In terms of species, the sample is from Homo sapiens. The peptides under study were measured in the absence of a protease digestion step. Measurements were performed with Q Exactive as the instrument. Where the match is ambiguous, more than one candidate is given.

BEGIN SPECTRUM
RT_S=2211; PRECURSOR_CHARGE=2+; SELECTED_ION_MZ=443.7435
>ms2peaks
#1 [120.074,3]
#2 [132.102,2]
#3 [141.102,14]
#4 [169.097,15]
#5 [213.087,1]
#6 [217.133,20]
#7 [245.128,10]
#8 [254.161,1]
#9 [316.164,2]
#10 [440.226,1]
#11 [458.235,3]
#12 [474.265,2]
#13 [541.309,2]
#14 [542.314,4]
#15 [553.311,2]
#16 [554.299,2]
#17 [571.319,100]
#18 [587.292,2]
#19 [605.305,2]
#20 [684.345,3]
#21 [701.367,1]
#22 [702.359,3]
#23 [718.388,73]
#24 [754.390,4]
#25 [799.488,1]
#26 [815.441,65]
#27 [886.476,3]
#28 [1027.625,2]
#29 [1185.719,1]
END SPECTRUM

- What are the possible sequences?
  APFPRGEL
How sure: 0.99

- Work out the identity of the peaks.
  132.102: y1; 141.102: a2; 169.097: b2; 217.133: int(PF-CO); 245.128: int(PF); 254.161: int(PR); 316.164: b3; 440.226: int(PRGE); 474.265: y4; 553.311: y5-H2O; 571.319: y5; 684.345: int(PFPRGE); 701.367: y6-NH3; 718.388: y6; 815.441: y7; 886.476: parent